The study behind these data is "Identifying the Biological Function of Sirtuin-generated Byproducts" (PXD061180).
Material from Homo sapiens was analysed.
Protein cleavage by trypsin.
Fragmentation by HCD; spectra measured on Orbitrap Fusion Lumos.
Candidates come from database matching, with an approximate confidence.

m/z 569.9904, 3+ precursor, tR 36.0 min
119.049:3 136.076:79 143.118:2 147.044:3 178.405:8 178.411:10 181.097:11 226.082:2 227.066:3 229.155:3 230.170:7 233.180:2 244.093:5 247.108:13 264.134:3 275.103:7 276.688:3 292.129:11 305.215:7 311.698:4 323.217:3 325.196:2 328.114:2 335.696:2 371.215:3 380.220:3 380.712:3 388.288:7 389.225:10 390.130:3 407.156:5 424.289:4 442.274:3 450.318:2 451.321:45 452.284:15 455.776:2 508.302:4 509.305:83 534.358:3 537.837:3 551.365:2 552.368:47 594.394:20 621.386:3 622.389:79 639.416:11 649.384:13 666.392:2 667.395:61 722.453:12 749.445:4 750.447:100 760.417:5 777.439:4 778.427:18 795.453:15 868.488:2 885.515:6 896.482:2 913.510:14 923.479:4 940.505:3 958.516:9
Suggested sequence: (+304.21)-FGLQYQDTK(+304.21)
Posterior probability: 0.99
Other candidates: none in contention
Molecular formula: C66[13C]14H124N14[15N]4O22 | Share of listed intensity explained: 82% | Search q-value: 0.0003 | From protein: Moesin (MSN, P26038) | Species: Homo sapiens | Measured neutral mass: 1706.949 Da | Cleavage: one end was not made by the enzyme | Order not fixed by the main ion series: none
Assignments:
119.049 3 ?
136.076 79 imm Y
143.118 2 ?
147.044 3 ?
178.405 8 ?
178.411 10 ?
181.097 11 ?
226.082 2 ?
227.066 3 ?
229.155 3 ?
230.170 7 ?
233.180 2 ?
244.093 5 int. QD
247.108 13 ?
264.134 3 int. QY-CO
275.103 7 ?
276.688 3 y2++
292.129 11 int. QY
305.215 7 cleaved tag
311.698 4 ?
323.217 3 ?
325.196 2 y3-H2O++
328.114 2 ?
335.696 2 ?
371.215 3 ?
380.220 3 ?
380.712 3 ?
388.288 7 ?
389.225 10 y4-H2O++
390.130 3 ?
407.156 5 int. YQD
424.289 4 a1
442.274 3 ?
450.318 2 ?
451.321 45 y1
452.284 15 b1
455.776 2 ?
508.302 4 ?
509.305 83 b2
534.358 3 y2-H2O
537.837 3 ?
551.365 2 ?
552.368 47 y2
594.394 20 a3
621.386 3 ?
622.389 79 b3
639.416 11 ?
649.384 13 y3-H2O
666.392 2 ?
667.395 61 y3
722.453 12 a4
749.445 4 ?
750.447 100 b4
760.417 5 ?
777.439 4 y4-H2O
778.427 18 y4-NH3
795.453 15 y4
868.488 2 ?
885.515 6 a5
896.482 2 b5-NH3
913.510 14 b5
923.479 4 ?
940.505 3 y5-H2O
958.516 9 y5